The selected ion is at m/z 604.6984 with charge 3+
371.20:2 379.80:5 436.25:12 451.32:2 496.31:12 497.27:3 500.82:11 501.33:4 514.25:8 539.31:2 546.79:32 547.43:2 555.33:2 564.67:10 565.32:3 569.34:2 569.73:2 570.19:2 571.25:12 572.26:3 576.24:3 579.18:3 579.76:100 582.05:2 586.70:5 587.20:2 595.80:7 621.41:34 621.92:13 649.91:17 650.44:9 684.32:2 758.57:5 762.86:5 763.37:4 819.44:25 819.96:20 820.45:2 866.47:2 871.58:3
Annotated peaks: 514.25 -> y5+ | 571.25 -> y6+ +G | 684.32 -> y7+ +I | 758.57 -> b5+ | 871.58 -> b6+ +I | 436.25 -> b6++ | 500.82 -> b7++ +E | 564.67 -> b8++ +Q | 621.41 -> b9++ +I | 649.91 -> b10++ +G | 819.44 -> b13++ +PEL | 496.31 -> y5-H2O+ | 497.27 -> y5-H2O+ 13C | 572.26 -> y6+ 13C
Candidate peptides:
* [TMTpro]-AVLAVIEQIGPELVG (90%)
Calculated monoisotopic mass: 1811.0729 Da | Share of listed intensity explained: 40% | Backbone bonds with an ion: 7 of 14 | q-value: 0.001 | Source protein: Enolase (eno, A0ABY3WSE9) | Residues: 67-81 | Protein's organism: Streptomyces formicae | Specificity: one end was not made by the enzyme | Stretches of unproven order: A1-V5, P11-L13, V14-G15

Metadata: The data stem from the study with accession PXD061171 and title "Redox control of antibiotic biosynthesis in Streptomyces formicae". Sample from Streptomyces formicae. The sample: material: whole-cell biomass; medium: SFM agar; time: 5 days growth. The protease used was trypsin. Acquisition details: instrument Orbitrap Eclipse, fragmentation CID. Expect fragment mass errors of up to 0.5 m/z.